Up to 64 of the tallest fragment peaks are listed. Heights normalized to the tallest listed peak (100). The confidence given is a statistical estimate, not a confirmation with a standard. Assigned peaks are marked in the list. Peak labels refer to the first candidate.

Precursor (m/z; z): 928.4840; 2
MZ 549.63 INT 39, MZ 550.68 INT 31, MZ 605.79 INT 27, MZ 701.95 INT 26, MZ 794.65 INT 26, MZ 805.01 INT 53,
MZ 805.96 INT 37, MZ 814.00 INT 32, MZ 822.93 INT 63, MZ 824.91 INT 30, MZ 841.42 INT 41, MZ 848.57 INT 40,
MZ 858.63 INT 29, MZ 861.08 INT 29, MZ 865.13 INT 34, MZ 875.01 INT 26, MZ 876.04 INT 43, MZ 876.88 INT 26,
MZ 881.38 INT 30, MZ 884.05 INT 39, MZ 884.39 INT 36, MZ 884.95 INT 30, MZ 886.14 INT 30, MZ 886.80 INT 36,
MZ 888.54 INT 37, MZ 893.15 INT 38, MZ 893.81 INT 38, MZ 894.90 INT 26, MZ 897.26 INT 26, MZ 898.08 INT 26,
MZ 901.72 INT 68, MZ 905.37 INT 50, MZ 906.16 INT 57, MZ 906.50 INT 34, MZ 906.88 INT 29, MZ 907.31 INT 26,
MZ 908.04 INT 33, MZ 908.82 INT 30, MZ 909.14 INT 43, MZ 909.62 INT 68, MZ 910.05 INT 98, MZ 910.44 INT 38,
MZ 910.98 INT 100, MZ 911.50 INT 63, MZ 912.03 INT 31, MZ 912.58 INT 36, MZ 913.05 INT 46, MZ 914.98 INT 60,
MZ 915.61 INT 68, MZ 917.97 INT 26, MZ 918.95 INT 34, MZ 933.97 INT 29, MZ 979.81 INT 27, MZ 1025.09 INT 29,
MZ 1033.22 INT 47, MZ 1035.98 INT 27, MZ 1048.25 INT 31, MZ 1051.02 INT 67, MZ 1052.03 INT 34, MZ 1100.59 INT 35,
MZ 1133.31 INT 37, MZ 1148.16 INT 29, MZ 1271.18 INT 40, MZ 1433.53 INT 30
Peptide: not identified

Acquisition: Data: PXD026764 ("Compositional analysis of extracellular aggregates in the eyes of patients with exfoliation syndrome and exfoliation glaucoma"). Species sampled: Homo sapiens. Capsules decellularized, lysed in SDS, S-trap trypsin digestion, TMT 11-plex labeling, pH 9 reversed-phase step elution by ACN percentage, then low-pH C18 nanoLC on Orbitrap Fusion with MS3 reporter detection. Experimental condition: material: lens capsule; fraction: 21% acetonitrile elution step. Digest: trypsin. Spectra were recorded on Orbitrap Fusion using CID fragmentation. Fragment m/z values are accurate only to about 0.5.